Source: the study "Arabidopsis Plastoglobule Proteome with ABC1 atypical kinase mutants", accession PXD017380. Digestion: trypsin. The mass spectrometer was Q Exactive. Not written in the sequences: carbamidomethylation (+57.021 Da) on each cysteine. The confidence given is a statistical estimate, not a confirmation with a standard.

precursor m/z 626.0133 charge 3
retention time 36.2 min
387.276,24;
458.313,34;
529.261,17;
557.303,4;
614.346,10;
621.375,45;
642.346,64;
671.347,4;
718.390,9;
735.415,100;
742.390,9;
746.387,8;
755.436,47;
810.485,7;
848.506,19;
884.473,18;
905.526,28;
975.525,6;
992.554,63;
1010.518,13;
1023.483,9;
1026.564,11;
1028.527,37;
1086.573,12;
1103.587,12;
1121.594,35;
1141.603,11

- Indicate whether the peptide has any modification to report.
  The answer is no.

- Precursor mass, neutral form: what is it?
  First m/z − 1.00728, then × 3: 1875.018 Da.

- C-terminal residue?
  Arginine [R].

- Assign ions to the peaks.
  387.276: y3 +IVR; 458.313: y4 +A; 621.375: y5 +Y; 735.415: y6 +N; 848.506: y7 +L; 905.526: y8 +G; 992.554: y9 +S; 1121.594: y10 +E; 529.261: b5; 642.346: b6 +L; 755.436: b7 +I; 884.473: b8 +E; 1028.527: b10 +SG; 1141.603: b11 +L; 718.390: y6-NH3; 975.525: y9-NH3; 1103.587: y10-H2O; 1010.518: b10-H2O

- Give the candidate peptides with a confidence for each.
  1) KAEEALIESGLNYAIVR (almost certain, 99%)

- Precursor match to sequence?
  The calculated value is m/z 626.0107, and the resulting error is +4.2 ppm.